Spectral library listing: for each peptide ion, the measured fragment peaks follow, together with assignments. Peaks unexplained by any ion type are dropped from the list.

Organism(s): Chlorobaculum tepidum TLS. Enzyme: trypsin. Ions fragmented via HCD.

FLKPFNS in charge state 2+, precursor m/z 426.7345
202.082	18	y2-H2O+
203.066	14	y2-NH3+
220.092	13	y2+
233.165	100	a2+
261.160	17	b2+
359.172	38	int(PFN)
367.160	7	y3+
373.223	21	int(KPF)
446.206	7	y4-H2O+
447.187	35	y4-NH3+
464.214	56	y4+
574.299	23	y5-H2O+
575.285	27	y5-NH3+
592.309	56	y5+
705.395	9	y6+
Confidence: 99%

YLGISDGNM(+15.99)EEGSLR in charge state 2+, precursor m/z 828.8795
249.159	100	a2+
277.155	67	b2+
334.176	77	b3+
432.258	22	y4+
561.299	21	y5+
690.343	17	y6+
944.444	52	y9-CH4SO+
1008.437	18	y9+
1059.464	33	y10-CH4SO+
1123.462	14	y10+
1146.502	80	y11-CH4SO+
1210.502	41	y11+
1316.610	38	y13-CH4SO+
1380.596	22	y13+
Confidence: 99%